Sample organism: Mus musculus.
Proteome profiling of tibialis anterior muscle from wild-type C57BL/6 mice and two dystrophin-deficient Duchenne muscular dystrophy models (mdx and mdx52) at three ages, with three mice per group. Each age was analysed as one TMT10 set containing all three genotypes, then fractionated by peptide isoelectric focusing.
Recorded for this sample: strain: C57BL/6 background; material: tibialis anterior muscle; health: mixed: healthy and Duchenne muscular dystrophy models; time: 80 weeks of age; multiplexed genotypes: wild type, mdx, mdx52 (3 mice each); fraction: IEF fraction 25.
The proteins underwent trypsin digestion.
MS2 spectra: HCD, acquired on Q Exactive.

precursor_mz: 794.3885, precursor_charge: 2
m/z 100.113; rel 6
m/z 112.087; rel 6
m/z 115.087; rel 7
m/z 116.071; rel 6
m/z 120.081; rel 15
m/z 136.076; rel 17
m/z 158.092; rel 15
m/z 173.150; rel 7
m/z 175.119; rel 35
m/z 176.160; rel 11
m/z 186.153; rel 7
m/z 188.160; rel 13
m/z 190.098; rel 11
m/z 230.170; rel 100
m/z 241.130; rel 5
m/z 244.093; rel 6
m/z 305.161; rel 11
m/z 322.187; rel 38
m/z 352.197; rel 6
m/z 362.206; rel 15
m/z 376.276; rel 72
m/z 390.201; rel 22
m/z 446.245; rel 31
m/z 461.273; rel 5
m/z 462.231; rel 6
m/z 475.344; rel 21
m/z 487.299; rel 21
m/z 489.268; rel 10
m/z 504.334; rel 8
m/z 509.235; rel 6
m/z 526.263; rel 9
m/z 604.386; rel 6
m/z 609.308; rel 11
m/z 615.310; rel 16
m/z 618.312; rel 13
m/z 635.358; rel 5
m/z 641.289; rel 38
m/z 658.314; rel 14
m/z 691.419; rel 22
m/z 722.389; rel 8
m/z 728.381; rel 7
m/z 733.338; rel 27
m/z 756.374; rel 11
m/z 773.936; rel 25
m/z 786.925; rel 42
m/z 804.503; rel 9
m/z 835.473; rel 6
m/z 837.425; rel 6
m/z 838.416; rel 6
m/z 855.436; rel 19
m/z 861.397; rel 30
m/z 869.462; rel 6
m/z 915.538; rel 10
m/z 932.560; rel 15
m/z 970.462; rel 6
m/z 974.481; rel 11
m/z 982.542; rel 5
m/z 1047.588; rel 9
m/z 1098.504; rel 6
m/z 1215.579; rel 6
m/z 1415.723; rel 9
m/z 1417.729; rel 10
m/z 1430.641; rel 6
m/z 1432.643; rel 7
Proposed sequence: [+229.1629]-C[+57.0215]VEN[+0.9840]QIYEFR
Est. probability: 99%
Modified residues: a TMT 6/10/11-plex tag on the N-terminus, carbamidomethylation on C1 and deamidation on N4
Formula: C67[13C]4H107N16[15N]O22S
Calculated monoisotopic mass: 1586.7602 Da
Precursor mass error: +1.4 ppm
Protein's organism: Mus musculus
What each peak is: 112.087: immonium R-NH3 | 120.081: immonium F | 136.076: immonium Y | 158.092: y1-NH3 | 175.119: y1 | 230.170: tag ion | 305.161: y2-NH3 | 322.187: y2 | 362.206: a1 | 390.201: b1 | 461.273: a2 | 489.268: b2 | 618.312: b3 | 733.338: b4 | 837.425: y6-H2O | 838.416: y6-NH3 | 855.436: y6 | 861.397: b5 | 970.462: y7 | 974.481: b6